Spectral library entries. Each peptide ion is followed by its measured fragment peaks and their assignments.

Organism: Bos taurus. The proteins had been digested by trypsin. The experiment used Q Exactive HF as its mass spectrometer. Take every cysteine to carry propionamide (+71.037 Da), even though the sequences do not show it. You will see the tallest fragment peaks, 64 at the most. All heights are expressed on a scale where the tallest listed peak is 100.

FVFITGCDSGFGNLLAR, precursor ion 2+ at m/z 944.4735
mass: 136.076, relInt: 4
mass: 147.059, relInt: 6
mass: 153.510, relInt: 4
mass: 175.119, relInt: 22, ion: y1
mass: 185.165, relInt: 4
mass: 215.139, relInt: 8, ion: internal IT
mass: 219.149, relInt: 50, ion: a2
mass: 226.118, relInt: 5
mass: 233.164, relInt: 34, ion: internal FI-28
mass: 246.156, relInt: 17, ion: y2
mass: 247.144, relInt: 100, ion: b2
mass: 261.160, relInt: 16, ion: internal FI
mass: 330.182, relInt: 4
mass: 337.081, relInt: 16
mass: 344.198, relInt: 8, ion: internal FIT-18
mass: 348.192, relInt: 4
mass: 349.191, relInt: 17
mass: 359.240, relInt: 14, ion: y3
mass: 360.232, relInt: 4
mass: 362.207, relInt: 12, ion: internal FIT
mass: 373.188, relInt: 4
mass: 394.212, relInt: 71, ion: b3
mass: 405.143, relInt: 4
mass: 416.259, relInt: 4
mass: 422.172, relInt: 6
mass: 436.149, relInt: 4
mass: 448.150, relInt: 5, ion: internal TGCD
mass: 450.167, relInt: 14
mass: 472.327, relInt: 8, ion: y4
mass: 479.303, relInt: 9, ion: a4
mass: 500.145, relInt: 4
mass: 507.292, relInt: 5, ion: b4
mass: 521.241, relInt: 4
mass: 549.230, relInt: 8
mass: 586.364, relInt: 5, ion: y5
mass: 600.311, relInt: 5
mass: 608.346, relInt: 5, ion: b5
mass: 643.389, relInt: 24, ion: y6
mass: 658.383, relInt: 4
mass: 691.322, relInt: 5, ion: y13^2
mass: 790.459, relInt: 10, ion: y7
mass: 844.466, relInt: 6
mass: 847.476, relInt: 23, ion: y8
mass: 934.509, relInt: 42, ion: y9
mass: 981.518, relInt: 4
mass: 996.014, relInt: 5
mass: 1004.523, relInt: 27
mass: 1049.536, relInt: 31, ion: y10
mass: 1077.534, relInt: 5
mass: 1086.055, relInt: 17
mass: 1149.615, relInt: 8
mass: 1206.636, relInt: 11
mass: 1223.585, relInt: 24, ion: y11
mass: 1263.577, relInt: 4, ion: y12-17
mass: 1280.603, relInt: 82, ion: y12
mass: 1307.688, relInt: 10
mass: 1363.626, relInt: 4, ion: y13-18
mass: 1364.631, relInt: 6, ion: y13-17
mass: 1381.651, relInt: 99, ion: y13
mass: 1408.734, relInt: 12
mass: 1494.742, relInt: 18, ion: y14
mass: 1521.809, relInt: 4
mass: 1641.826, relInt: 8
mass: 1642.805, relInt: 11, ion: b15
Certainty: 99%

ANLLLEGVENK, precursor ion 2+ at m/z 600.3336
mass: 84.045, relInt: 11, ion: imm(E-18)
mass: 84.081, relInt: 15, ion: imm(K-17)
mass: 86.097, relInt: 79, ion: imm(L/I)
mass: 101.071, relInt: 10
mass: 102.055, relInt: 9, ion: imm(E)
mass: 110.071, relInt: 6
mass: 120.081, relInt: 17
mass: 129.102, relInt: 23, ion: y1-18
mass: 141.066, relInt: 10
mass: 143.116, relInt: 8
mass: 147.112, relInt: 10, ion: y1
mass: 158.092, relInt: 6, ion: a2
mass: 159.092, relInt: 12
mass: 169.060, relInt: 14, ion: b2-17
mass: 171.112, relInt: 8
mass: 171.149, relInt: 9
mass: 173.129, relInt: 67
mass: 175.118, relInt: 12
mass: 185.165, relInt: 7
mass: 186.087, relInt: 100, ion: b2
mass: 190.872, relInt: 6
mass: 199.180, relInt: 12, ion: internal LL-28
mass: 201.123, relInt: 31
mass: 212.967, relInt: 18
mass: 226.115, relInt: 7
mass: 227.173, relInt: 10, ion: internal LL
mass: 254.149, relInt: 17
mass: 258.144, relInt: 24
mass: 258.613, relInt: 6
mass: 261.155, relInt: 20, ion: y2
mass: 271.176, relInt: 13, ion: a3
mass: 299.171, relInt: 57, ion: b3
mass: 341.219, relInt: 7, ion: internal NLL
mass: 367.233, relInt: 15
mass: 372.188, relInt: 11, ion: y3-18
mass: 390.198, relInt: 12, ion: y3
mass: 402.198, relInt: 7
mass: 412.255, relInt: 8, ion: b4
mass: 467.848, relInt: 7
mass: 489.265, relInt: 10, ion: y4
mass: 546.285, relInt: 24, ion: y5
mass: 657.319, relInt: 9, ion: y6-18
mass: 675.325, relInt: 25, ion: y6
mass: 700.394, relInt: 23
mass: 771.422, relInt: 17
mass: 788.412, relInt: 51, ion: y7
mass: 842.469, relInt: 25
mass: 893.427, relInt: 7
mass: 901.501, relInt: 32, ion: y8
mass: 939.749, relInt: 9
mass: 998.559, relInt: 24
mass: 1014.581, relInt: 12, ion: y9
Certainty: 99%

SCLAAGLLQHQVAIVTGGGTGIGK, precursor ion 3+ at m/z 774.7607
mass: 171.113, relInt: 21, ion: internal GL
mass: 173.128, relInt: 21, ion: internal VT-28
mass: 175.119, relInt: 32
mass: 183.113, relInt: 14, ion: internal VT-18
mass: 183.149, relInt: 33
mass: 185.128, relInt: 14, ion: internal LA
mass: 185.165, relInt: 18
mass: 197.128, relInt: 18
mass: 199.180, relInt: 12, ion: internal LL-28
mass: 201.123, relInt: 15, ion: internal VT
mass: 204.135, relInt: 38, ion: y2
mass: 211.145, relInt: 24
mass: 215.140, relInt: 14
mass: 227.103, relInt: 16
mass: 227.174, relInt: 14, ion: internal LL
mass: 228.134, relInt: 12, ion: internal QV
mass: 229.118, relInt: 14
mass: 234.091, relInt: 52, ion: a2
mass: 261.158, relInt: 12
mass: 262.086, relInt: 80, ion: b2
mass: 263.138, relInt: 13
mass: 270.145, relInt: 90
mass: 299.138, relInt: 12
mass: 303.560, relInt: 15
mass: 374.243, relInt: 15, ion: y4
mass: 375.171, relInt: 29, ion: b3
mass: 397.223, relInt: 26
mass: 439.257, relInt: 13
mass: 446.206, relInt: 21, ion: b4
mass: 583.306, relInt: 18
mass: 589.330, relInt: 21, ion: y7
mass: 632.845, relInt: 13
mass: 646.354, relInt: 59, ion: y8
mass: 647.347, relInt: 22
mass: 677.370, relInt: 20
mass: 682.359, relInt: 13, ion: b13^2
mass: 697.887, relInt: 17, ion: y15^2
mass: 747.395, relInt: 100, ion: y9
mass: 793.456, relInt: 39
mass: 819.452, relInt: 14
mass: 846.460, relInt: 61, ion: y10
mass: 903.532, relInt: 36, ion: y19^2
mass: 904.010, relInt: 30
mass: 918.501, relInt: 28
mass: 939.033, relInt: 39, ion: y20^2
mass: 959.549, relInt: 33, ion: y11
mass: 962.460, relInt: 13
mass: 973.899, relInt: 19
mass: 974.368, relInt: 15
mass: 974.578, relInt: 58
mass: 975.562, relInt: 21
mass: 989.535, relInt: 12
mass: 1017.519, relInt: 14
mass: 1030.589, relInt: 60, ion: y12
mass: 1031.108, relInt: 44, ion: y22^2
mass: 1031.602, relInt: 77, ion: y22^2 M+1
mass: 1032.090, relInt: 13
mass: 1129.644, relInt: 26, ion: y13
mass: 1173.545, relInt: 26
mass: 1193.555, relInt: 16
mass: 1257.725, relInt: 17, ion: y14
mass: 1258.695, relInt: 13
mass: 1363.712, relInt: 14, ion: b13
mass: 1394.758, relInt: 15, ion: y15
Certainty: 99%

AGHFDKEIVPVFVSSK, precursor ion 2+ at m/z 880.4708
mass: 129.102, relInt: 53, ion: y1-18
mass: 136.076, relInt: 37
mass: 147.112, relInt: 27, ion: y1
mass: 175.119, relInt: 57
mass: 189.184, relInt: 33
mass: 197.128, relInt: 33, ion: internal VP
mass: 203.564, relInt: 30
mass: 212.961, relInt: 85
mass: 266.124, relInt: 100, ion: b3
mass: 321.177, relInt: 80, ion: y3
mass: 329.955, relInt: 34
mass: 381.728, relInt: 32
mass: 413.196, relInt: 28, ion: b4
mass: 420.245, relInt: 34, ion: y4
mass: 528.217, relInt: 53, ion: b5
mass: 583.824, relInt: 36
mass: 746.415, relInt: 36, ion: y7-17
mass: 763.435, relInt: 97, ion: y7
mass: 785.340, relInt: 34
mass: 816.441, relInt: 37, ion: y14^2
mass: 997.506, relInt: 98, ion: b9
mass: 1104.639, relInt: 34, ion: y10
mass: 1167.375, relInt: 33
Certainty: 99%